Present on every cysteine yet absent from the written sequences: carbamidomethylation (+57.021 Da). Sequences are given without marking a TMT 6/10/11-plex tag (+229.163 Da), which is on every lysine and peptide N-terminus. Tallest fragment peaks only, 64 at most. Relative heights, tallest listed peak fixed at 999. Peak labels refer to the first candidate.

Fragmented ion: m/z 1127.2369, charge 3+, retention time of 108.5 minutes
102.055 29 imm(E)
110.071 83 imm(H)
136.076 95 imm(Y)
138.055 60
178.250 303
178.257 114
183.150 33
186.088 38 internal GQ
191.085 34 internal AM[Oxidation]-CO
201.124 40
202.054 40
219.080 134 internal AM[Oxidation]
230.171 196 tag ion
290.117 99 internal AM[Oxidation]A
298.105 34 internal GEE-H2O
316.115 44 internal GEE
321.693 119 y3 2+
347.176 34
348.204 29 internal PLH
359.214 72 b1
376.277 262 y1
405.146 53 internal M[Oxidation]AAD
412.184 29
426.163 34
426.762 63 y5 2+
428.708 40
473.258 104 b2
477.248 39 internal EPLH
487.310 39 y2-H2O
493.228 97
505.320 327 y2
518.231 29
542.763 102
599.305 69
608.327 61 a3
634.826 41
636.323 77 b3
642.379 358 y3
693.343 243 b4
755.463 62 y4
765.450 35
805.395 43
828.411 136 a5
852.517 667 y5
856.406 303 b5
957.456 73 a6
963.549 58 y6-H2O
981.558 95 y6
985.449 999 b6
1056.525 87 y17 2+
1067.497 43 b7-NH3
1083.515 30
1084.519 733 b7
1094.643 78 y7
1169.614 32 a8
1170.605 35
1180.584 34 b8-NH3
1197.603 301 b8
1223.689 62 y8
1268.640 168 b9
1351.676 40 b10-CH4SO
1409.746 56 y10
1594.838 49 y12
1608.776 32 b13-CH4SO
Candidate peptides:
#1 ENYGYEVIAM[Oxidation]AADLGQGEELEPLHEK: high
Mods: oxidation on M10 | Calculated monoisotopic mass: 3378.6695 Da | Matched intensity: 85% | Bonds covered: 19 of 25 | Precursor neutral mass: 3378.689 Da | Order not fixed by the main ion series: M10-L14, G15-Q16, G17-E18

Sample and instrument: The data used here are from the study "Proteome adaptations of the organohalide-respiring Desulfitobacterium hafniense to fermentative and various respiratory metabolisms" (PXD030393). This sample is of Desulfitobacterium hafniense DCB-2 origin. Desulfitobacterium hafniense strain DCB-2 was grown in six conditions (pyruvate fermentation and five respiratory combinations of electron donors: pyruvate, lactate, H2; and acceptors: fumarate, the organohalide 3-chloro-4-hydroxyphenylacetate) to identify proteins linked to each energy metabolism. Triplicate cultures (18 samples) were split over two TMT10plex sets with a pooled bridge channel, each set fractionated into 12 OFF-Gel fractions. Protease used: trypsin. Instrument used: Orbitrap Fusion Lumos. Fragmentation used: HCD.